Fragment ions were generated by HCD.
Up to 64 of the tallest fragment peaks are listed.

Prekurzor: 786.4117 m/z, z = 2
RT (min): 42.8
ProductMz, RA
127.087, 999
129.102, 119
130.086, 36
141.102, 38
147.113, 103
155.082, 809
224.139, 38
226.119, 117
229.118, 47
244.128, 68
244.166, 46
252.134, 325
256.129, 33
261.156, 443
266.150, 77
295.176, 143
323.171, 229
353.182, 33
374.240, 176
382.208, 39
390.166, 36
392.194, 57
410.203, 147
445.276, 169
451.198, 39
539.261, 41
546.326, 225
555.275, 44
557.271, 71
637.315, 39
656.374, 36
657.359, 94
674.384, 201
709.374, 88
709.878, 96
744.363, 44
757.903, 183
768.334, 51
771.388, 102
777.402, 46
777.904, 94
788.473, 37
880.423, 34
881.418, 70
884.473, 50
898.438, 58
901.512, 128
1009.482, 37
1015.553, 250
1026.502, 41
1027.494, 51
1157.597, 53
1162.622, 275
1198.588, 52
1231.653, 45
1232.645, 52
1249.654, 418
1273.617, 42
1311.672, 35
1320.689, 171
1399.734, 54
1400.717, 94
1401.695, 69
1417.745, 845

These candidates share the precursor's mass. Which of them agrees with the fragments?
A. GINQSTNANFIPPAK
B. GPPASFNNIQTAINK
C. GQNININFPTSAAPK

Final answer: B, GPPASFNNIQTAINK. For the b and y ions, the match counts are 3 for A, 23 for B and 3 for C.

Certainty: confident
Assigned peaks: y(1) +K = 147.113, y(2) +N = 261.156, y(3) +I = 374.240, y(4) +A = 445.276, y(5) +T = 546.326, y(6) +Q = 674.384, y(8) +NI = 901.512, y(9) +N = 1015.553, y(10) +F = 1162.622, y(11) +S = 1249.654, y(12) +A = 1320.689, y(13) +P = 1417.745, y(13)^2 = 709.374, y(14)^2 +P = 757.903, b(2) +GP = 155.082, b(3) +P = 252.134, b(4) +A = 323.171, b(5) +S = 410.203, b(6) +F = 557.271, b(9) +NNI = 898.438, b(10) +Q = 1026.502, b(12) +TA = 1198.588, b(13) +I = 1311.672, y(1)-H2O = 129.102, y(1)-NH3 = 130.086, y(2)-NH3 = 244.128, y(6)-H2O = 656.374, y(6)-NH3 = 657.359, y(11)-H2O = 1231.653, y(13)-H2O = 1399.734, y(13)-NH3 = 1400.717, b(5)-H2O = 392.194, b(6)-H2O = 539.261, b(8)-NH3 = 768.334, b(9)-H2O = 880.423, b(9)-NH3 = 881.418, b(10)-NH3 = 1009.482, a(2) = 127.087, a(3) = 224.139, a(4) = 295.176, a(5) = 382.208, precursor-H2O^2 = 777.402, precursor-NH3^2 = 777.904, int(PAS) = 256.129, int(PPA) = 266.150, int(PPAS) = 353.182, y(13)^2+i = 709.878